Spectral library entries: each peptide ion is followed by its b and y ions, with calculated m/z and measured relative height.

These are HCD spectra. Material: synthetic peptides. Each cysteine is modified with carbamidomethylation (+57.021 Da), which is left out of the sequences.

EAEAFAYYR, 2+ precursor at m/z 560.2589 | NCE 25
175.119	80	y1
201.087	430	b2
330.130	140	b3
338.182	260	y2
360.179	80	y5++
395.698	30	y6++
401.167	40	b4
460.219	20	y7++
501.246	500	y3
548.235	20	b5
572.283	999	y4
619.272	10	b6
719.351	679	y5
790.388	360	y6
919.431	200	y7
990.468	20	y8

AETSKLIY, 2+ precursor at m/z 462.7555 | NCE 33
182.081	999	y1
201.087	609	b2
295.165	130	y2
302.135	50	b3
389.167	40	b4
408.249	20	y3
517.262	110	b5
536.344	70	y4
623.376	100	y5
630.346	390	b6
724.424	190	y6
743.430	140	b7

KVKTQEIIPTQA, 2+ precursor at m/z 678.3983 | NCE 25
218.114	160	y2
228.171	27	b2
319.161	53	y3
356.266	27	b3
416.214	999	y4
470.795	27	b8++
519.321	27	b9++
529.298	93	y5
569.845	27	b10++
585.372	13	b5
633.874	173	b11++
714.414	40	b6
827.499	146	b7
940.583	986	b8
1037.635	13	b9
1128.626	13	y10
1138.683	80	b10

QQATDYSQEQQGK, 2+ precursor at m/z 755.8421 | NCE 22
147.113	50	y1
204.134	420	y2
257.124	400	b2
328.162	170	b3
332.193	290	y3
429.209	60	b4
460.251	280	y4
544.236	110	b5
589.294	350	y5
592.265	170	y10++
627.784	240	y11++
691.813	70	y12++
707.299	80	b6
717.353	290	y6
794.332	20	b7
804.385	999	y7
922.390	20	b8
967.448	619	y8
1051.433	50	b9
1082.475	490	y9
1179.491	40	b10
1183.523	310	y10
1254.560	450	y11
1307.550	40	b11

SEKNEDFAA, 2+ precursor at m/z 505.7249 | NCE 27
161.092	549	y2
217.082	170	b2
308.160	40	y3
345.177	20	b3
352.148	200	b6++
425.682	280	b7++
459.220	30	b4
461.201	130	b8++
588.262	100	b5
703.289	819	b6
794.368	210	y7
850.358	999	b7
921.395	160	b8
923.411	10	y8

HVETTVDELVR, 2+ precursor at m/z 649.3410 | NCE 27
175.119	80	y1
237.135	879	b2
366.177	80	b3
516.314	160	y4
631.341	80	y5
730.409	40	y6
782.368	40	b7
831.457	80	y7
932.505	200	y8
1061.547	999	y9
1160.616	280	y10

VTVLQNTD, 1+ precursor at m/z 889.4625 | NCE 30
201.123	642	b2
300.192	892	b3
349.135	392	y3
413.276	999	b4
477.194	357	y4
541.334	428	b5
590.278	285	y5

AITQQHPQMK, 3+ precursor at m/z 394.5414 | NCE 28
147.113	310	y1
185.128	220	b2
252.136	40	y4++
278.153	130	y2
406.212	50	y3
448.724	40	y7++
499.248	999	y8++
503.265	809	y4
640.324	260	y5
768.382	340	y6
896.441	50	y7

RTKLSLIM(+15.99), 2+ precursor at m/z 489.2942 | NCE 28
166.053	999	y1
250.171	11	b4++
279.137	425	y2
350.229	191	b6++
386.251	53	b3
392.221	32	y3
406.771	340	b7++
479.253	42	y4
499.335	191	b4
586.367	138	b5
699.451	680	b6
812.535	850	b7

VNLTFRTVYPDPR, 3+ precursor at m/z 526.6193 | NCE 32
175.119	90	y1
214.119	180	b2
242.629	40	y4++
272.172	999	y2
484.251	130	y4
575.804	70	y9++
626.328	150	y10++
647.315	70	y5
682.870	210	y11++
739.891	180	y12++
832.468	30	b7
847.431	10	y7
931.536	40	b8

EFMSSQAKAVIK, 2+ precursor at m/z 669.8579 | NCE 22
147.113	509	y1
260.197	340	y2
277.118	699	b2
408.159	190	b3
430.302	240	y4
466.282	220	y9++
495.191	120	b4
531.802	999	y10++
558.397	130	y5
605.337	430	y11++
629.434	210	y6
757.493	160	y7
781.319	120	b7
844.525	330	y8
931.557	759	y9
980.451	180	b9
1062.598	440	y10
1079.519	549	b10
1192.603	420	b11